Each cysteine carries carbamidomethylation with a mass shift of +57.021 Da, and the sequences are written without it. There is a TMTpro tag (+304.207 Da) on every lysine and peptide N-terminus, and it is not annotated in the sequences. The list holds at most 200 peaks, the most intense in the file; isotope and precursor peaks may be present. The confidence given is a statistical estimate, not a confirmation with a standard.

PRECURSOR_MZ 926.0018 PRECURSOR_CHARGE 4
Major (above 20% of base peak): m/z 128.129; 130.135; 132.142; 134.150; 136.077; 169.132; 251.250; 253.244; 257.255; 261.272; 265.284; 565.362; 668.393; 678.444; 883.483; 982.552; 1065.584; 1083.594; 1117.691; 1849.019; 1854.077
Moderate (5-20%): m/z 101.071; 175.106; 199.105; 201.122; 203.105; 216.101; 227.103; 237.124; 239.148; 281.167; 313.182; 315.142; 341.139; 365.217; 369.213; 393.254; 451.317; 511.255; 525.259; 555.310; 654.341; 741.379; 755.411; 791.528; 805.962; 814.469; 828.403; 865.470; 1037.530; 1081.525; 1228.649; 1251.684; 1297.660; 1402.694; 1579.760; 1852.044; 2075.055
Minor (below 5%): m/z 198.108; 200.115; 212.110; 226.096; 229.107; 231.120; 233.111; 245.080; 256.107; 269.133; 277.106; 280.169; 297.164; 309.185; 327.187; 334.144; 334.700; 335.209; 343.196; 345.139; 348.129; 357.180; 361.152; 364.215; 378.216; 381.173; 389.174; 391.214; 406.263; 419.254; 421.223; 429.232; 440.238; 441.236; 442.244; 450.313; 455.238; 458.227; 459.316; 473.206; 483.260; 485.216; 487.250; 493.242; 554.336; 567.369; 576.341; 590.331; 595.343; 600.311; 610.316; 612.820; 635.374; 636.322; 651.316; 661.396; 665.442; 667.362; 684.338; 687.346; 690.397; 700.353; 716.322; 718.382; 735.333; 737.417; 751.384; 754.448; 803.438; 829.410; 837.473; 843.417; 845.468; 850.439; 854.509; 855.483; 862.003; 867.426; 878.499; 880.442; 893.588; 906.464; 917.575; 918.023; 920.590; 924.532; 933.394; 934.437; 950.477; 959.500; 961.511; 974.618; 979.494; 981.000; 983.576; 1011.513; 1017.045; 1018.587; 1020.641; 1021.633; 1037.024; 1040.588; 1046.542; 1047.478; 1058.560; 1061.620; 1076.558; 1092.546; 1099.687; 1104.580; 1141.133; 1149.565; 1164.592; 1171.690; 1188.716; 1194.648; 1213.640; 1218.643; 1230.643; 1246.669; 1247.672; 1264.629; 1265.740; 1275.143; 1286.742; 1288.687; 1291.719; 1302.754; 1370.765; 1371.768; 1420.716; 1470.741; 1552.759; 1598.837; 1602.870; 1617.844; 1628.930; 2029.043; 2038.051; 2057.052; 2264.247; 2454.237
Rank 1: SYLSQVTYSSPVTENLPEVNAPTQLINK
Assignment confidence: 90%
Next best: nothing close
Mods: only the fixed ones
Chemical formula: C153[13C]14H268N36[15N]4O53
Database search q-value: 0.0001
Precursor neutral mass: 3699.978 Da
Stretches of unproven order: S1-Y2, S4-Q5, P11-L16, P17-V19, T23-Q24
Assignments:
mz,ion
101.071,immonium Q
128.129,reporter ion
130.135,reporter ion
132.142,reporter ion
134.150,reporter ion
136.077,immonium Y
343.196,int TQL
345.139,int TEN
451.317,y1
458.227,int TENL
555.310,b2
565.362,y2
654.341,int PVTENL
668.393,b3
678.444,y3
737.417,b4-H2O
791.528,y4
805.962,y12-NH3 2+
814.469,y12 2+
855.483,a5
862.003,y13-H2O 2+
865.470,b5-H2O
883.483,b5
982.552,b6
1020.641,y6
1065.584,b7-H2O
1083.594,b7
1099.687,y7-H2O
1117.691,y7
1141.133,y18 2+
1171.690,y8-NH3
1188.716,y8
1228.649,b8-H2O
1246.669,b8
1247.672,b8 isotope
1302.754,y9
1402.694,b10-H2O
1420.716,b10
1598.837,b12-H2O
2057.052,b16-NH3
2264.247,y18-NH3

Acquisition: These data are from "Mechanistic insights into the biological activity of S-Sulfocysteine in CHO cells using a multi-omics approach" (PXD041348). The sample was taken from Cricetulus griseus. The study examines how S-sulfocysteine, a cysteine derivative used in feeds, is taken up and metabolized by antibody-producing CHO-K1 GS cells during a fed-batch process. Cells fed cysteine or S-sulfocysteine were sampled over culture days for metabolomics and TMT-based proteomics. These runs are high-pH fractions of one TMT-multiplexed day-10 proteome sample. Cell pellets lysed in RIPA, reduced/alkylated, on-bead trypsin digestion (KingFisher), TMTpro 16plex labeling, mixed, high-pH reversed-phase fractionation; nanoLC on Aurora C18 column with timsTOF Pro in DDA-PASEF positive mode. Peptides were generated by digestion with trypsin. MS/MS acquired on timsTOF Pro.